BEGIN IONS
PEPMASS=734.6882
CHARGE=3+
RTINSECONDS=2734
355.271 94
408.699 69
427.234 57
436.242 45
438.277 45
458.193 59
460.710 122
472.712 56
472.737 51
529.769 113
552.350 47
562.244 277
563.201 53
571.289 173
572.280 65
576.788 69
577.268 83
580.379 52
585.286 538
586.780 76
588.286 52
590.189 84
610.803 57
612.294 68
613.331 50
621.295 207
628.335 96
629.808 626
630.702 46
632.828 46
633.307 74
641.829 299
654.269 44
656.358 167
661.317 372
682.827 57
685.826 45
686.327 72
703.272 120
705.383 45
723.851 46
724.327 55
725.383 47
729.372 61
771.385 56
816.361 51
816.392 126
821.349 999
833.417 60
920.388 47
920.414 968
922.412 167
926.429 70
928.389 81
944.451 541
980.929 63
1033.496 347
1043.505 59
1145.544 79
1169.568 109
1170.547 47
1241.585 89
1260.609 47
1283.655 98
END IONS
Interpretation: LKIDGEC[+57.0215]QPQIVC[+57.0215]VNEDGK (confidence 0.99)
Molecular formula: C91H152N26O33S2 | Calculated monoisotopic mass: 2201.0457 Da | Bonds covered: 10 of 18 | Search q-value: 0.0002 | Protein match: K Homology domain-containing protein (EDS130_LOCUS21476, A0A814FEY1) | Neutral mass: 2201.043 Da
Fragment matches:
* 355.27 = b3
* 408.70 = b7++
* 460.71 = y8++
* 472.74 = b8++
* 562.24 = y5
* 572.28 = y10-H2O++
* 585.29 = b10++
* 621.30 = y11-NH3++
* 629.81 = y11++
* 632.83 = b11-H2O++
* 633.31 = b11-NH3++
* 641.83 = b11++
* 656.36 = b6
* 661.32 = y6
* 771.39 = b13++
* 816.39 = b7
* 821.35 = y7
* 920.41 = y8
* 926.43 = b8-H2O
* 944.45 = b8
* 980.93 = y17++
* 1033.50 = y9
* 1169.57 = b10
* 1241.59 = y11-NH3

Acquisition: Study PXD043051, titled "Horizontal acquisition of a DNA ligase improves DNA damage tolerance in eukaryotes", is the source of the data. The sample under study is from Adineta vaga. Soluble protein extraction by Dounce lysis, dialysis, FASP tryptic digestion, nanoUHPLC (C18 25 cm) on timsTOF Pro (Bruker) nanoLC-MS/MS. The sample: material: whole animal soluble protein extract. The protease used was trypsin. Measurements were performed with timsTOF Pro as the instrument.